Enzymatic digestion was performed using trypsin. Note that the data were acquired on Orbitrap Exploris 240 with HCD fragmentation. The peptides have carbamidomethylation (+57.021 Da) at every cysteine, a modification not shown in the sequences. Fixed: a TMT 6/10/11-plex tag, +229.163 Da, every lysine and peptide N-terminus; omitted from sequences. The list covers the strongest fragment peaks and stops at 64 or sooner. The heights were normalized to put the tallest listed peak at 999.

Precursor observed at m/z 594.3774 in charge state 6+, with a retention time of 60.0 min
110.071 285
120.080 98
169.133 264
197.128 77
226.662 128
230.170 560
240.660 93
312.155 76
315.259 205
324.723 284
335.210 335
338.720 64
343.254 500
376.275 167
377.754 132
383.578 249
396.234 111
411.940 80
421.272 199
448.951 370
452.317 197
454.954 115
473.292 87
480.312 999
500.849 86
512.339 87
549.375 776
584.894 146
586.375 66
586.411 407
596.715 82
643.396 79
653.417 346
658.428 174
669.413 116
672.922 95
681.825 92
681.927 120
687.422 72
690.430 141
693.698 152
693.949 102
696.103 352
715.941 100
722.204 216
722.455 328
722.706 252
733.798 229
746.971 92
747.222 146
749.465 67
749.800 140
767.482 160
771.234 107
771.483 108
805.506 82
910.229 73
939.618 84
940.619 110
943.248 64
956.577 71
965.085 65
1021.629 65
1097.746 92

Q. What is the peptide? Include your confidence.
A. IHPVDKLTIQGLKDFAPGKPLK
Confidence in the match: confident

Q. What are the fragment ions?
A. b2 = 480.31; y6(2+) = 549.38; whole tag = 230.17; b1 = 343.25; y3 = 586.41; y13(3+) = 696.10; y12(3+) = 653.42; H immonium = 110.07; internal PV-CO = 169.13; b6(3+) = 383.58; y14(3+) = 733.80; a1 = 315.26; b7(3+) = 421.27; a2 = 452.32; y8(2+) = 658.43; y1 = 376.28; y15(3+) = 767.48; y7(2+) = 584.89; b14(3+) isotope = 749.80; b8(2+) = 681.93; internal PVDK = 669.41; b8(3+) = 454.95; b5(2+) = 396.23; y9(2+) = 715.94; F immonium = 120.08; b8-H2O(2+) = 672.92; b2(2+) = 240.66; y6 = 1097.75; internal DK = 473.29; internal PGK = 512.34; y5(2+) = 500.85; y10(3+) = 596.72; internal GLKD = 643.40; internal PV = 197.13; internal PVD = 312.16; internal DKLT = 687.42; b14(3+) = 749.47; internal DKL = 586.38; b4(2+) = 338.72

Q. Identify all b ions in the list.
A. b1, b2, b4, b5, b6, b7, b8 and b14.